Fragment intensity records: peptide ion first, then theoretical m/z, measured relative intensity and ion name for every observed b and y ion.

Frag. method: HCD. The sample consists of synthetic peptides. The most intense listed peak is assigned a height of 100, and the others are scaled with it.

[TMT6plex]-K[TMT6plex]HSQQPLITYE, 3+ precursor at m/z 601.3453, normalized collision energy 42
BEGIN PEAKS
534.322, 100% (b5++)
470.292, 47% (b4++)
582.848, 16% (b6++)
406.263, 15% (b3++)
311.124, 13% (y2+)
639.390, 13% (b7++)
148.060, 12% (y1+)
362.747, 10% (b2++)
587.428, 5% (b1+)
294.218, 2% (b1++)
724.487, 2% (b2+)
939.578, 2% (b4+)
1067.636, 2% (b5+)
695.932, 1% (b8++)
811.519, 1% (b3+)
END PEAKS

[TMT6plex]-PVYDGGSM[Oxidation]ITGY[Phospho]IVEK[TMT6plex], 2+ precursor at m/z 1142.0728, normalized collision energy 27
BEGIN PEAKS
704.382, 100% (b4+)
376.276, 56% (y1+)
505.318, 22% (y2+)
1579.764, 21% (y12+)
426.291, 20% (b2+)
1118.570, 20% (y7+)
589.355, 16% (b3+)
604.387, 11% (y3+)
1017.522, 10% (y6+)
717.471, 8% (y4+)
1165.576, 8% (b9+)
1052.492, 7% (b8+)
761.403, 6% (b5+)
905.457, 6% (b7+)
1266.624, 6% (b10+)
818.425, 5% (b6+)
1231.654, 5% (y8+)
960.500, 4% (y5+)
1907.870, 4% (b15+)
1694.791, 3% (y13+)
END PEAKS

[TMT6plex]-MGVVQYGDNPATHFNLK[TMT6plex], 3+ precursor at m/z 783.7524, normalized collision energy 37
BEGIN PEAKS
750.471, 100% (y4+)
603.403, 85% (y3+)
744.428, 74% (b5+)
1193.582, 65% (b9+)
376.276, 60% (y1+)
517.301, 58% (b3+)
1079.539, 56% (b8+)
616.369, 55% (b4+)
887.530, 47% (y5+)
444.269, 32% (y5++)
988.578, 32% (y6+)
489.360, 31% (y2+)
578.837, 31% (y8++)
907.491, 24% (b6+)
361.211, 15% (b1+)
418.232, 14% (b2+)
1059.615, 12% (y7+)
1156.668, 12% (y8+)
635.859, 11% (y9++)
494.793, 10% (y6++)
964.512, 10% (b7+)
1361.672, 8% (b11+)
1462.720, 8% (b12+)
721.883, 5% (y11++)
1270.711, 4% (y9+)
1442.759, 4% (y11+)
1290.635, 3% (b10+)
END PEAKS

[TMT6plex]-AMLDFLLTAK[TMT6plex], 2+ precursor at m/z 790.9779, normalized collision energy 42
BEGIN PEAKS
660.359, 100% (b4+)
301.207, 71% (b1+)
432.248, 60% (b2+)
376.276, 43% (y1+)
807.427, 42% (b5+)
548.361, 35% (y3+)
447.313, 34% (y2+)
920.511, 28% (b6+)
545.332, 19% (b3+)
661.445, 19% (y4+)
921.597, 11% (y6+)
1033.595, 11% (b7+)
774.529, 10% (y5+)
1036.624, 6% (y7+)
1134.643, 3% (b8+)
1149.708, 3% (y8+)
1280.749, 2% (y9+)
END PEAKS

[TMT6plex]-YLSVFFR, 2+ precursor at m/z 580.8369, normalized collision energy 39
BEGIN PEAKS
175.119, 100% (y1+)
692.418, 75% (b4+)
593.350, 59% (b3+)
839.486, 50% (b5+)
393.234, 43% (b1+)
768.440, 29% (y6+)
506.318, 24% (b2+)
655.356, 19% (y5+)
986.555, 11% (b6+)
322.187, 9% (y2+)
469.256, 6% (y3+)
568.324, 5% (y4+)
END PEAKS

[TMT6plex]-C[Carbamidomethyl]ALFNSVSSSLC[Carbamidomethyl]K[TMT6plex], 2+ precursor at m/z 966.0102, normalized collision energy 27
BEGIN PEAKS
910.487, 100% (y6+)
574.322, 86% (b3+)
376.276, 56% (y1+)
461.238, 55% (b2+)
390.201, 53% (b1+)
721.390, 48% (b4+)
536.306, 46% (y2+)
1021.534, 39% (b7+)
835.433, 35% (b5+)
922.465, 31% (b6+)
1210.630, 31% (y9+)
1357.698, 30% (y10+)
736.422, 25% (y4+)
1096.587, 25% (y8+)
823.455, 23% (y5+)
649.390, 22% (y3+)
1009.555, 22% (y7+)
1108.566, 14% (b8+)
1470.782, 13% (y11+)
1541.819, 12% (y12+)
END PEAKS

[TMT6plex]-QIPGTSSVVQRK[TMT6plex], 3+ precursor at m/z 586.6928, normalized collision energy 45
BEGIN PEAKS
358.229, 100% (b1+)
471.313, 52% (b2+)
376.276, 34% (y1+)
644.383, 34% (y10++)
1287.758, 23% (y10+)
625.387, 10% (b4+)
900.499, 10% (b7+)
1190.705, 7% (y9+)
700.925, 6% (y11++)
726.435, 6% (b5+)
813.467, 5% (b6+)
473.306, 4% (y6++)
759.504, 4% (y4+)
1032.636, 4% (y7+)
595.856, 3% (y9++)
660.435, 3% (y3+)
945.604, 3% (y6+)
999.567, 3% (b8+)
567.346, 2% (y8++)
858.572, 2% (y5+)
1226.694, 2% (b10+)
1400.842, 2% (y11+)
330.721, 1% (y3++)
380.256, 1% (y4++)
532.377, 1% (y2+)
568.366, 1% (b3+)
END PEAKS

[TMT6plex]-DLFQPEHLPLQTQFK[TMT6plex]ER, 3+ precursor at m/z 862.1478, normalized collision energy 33
BEGIN PEAKS
733.408, 100% (b4+)
1375.790, 99% (y9+)
959.504, 70% (b6+)
605.350, 57% (b3+)
458.281, 36% (b2+)
345.197, 34% (b1+)
688.398, 31% (y9++)
548.785, 30% (b7++)
175.119, 16% (y1+)
1096.562, 12% (b7+)
1037.594, 11% (y6+)
1165.653, 11% (y7+)
830.461, 10% (b5+)
1488.874, 10% (y10+)
744.940, 8% (y10++)
926.518, 8% (y13++)
808.488, 7% (y4+)
1278.737, 7% (y8+)
813.470, 6% (y11++)
936.546, 5% (y5+)
1120.623, 4% (y16++)
1209.646, 4% (b8+)
331.213, 3% (y3++)
583.330, 3% (y7++)
1205.662, 3% (b16++)
1625.932, 3% (y11+)
1852.028, 3% (y13+)
639.872, 2% (y8++)
661.419, 2% (y3+)
304.162, 1% (y2+)
519.301, 1% (y6++)
END PEAKS

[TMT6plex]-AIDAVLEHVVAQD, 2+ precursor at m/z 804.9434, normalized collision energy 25
BEGIN PEAKS
638.877, 100% (b10++)
589.343, 96% (b9++)
674.395, 83% (b11++)
738.425, 63% (b12++)
539.808, 60% (b8++)
941.551, 13% (b7+)
529.318, 9% (b3+)
812.508, 6% (b6+)
432.209, 5% (y4+)
668.336, 5% (y6+)
699.424, 5% (b5+)
1078.609, 5% (b8+)
1177.678, 5% (b9+)
1080.568, 4% (y10+)
262.103, 3% (y2+)
414.291, 3% (b2+)
531.277, 3% (y5+)
301.207, 2% (b1+)
333.140, 2% (y3+)
END PEAKS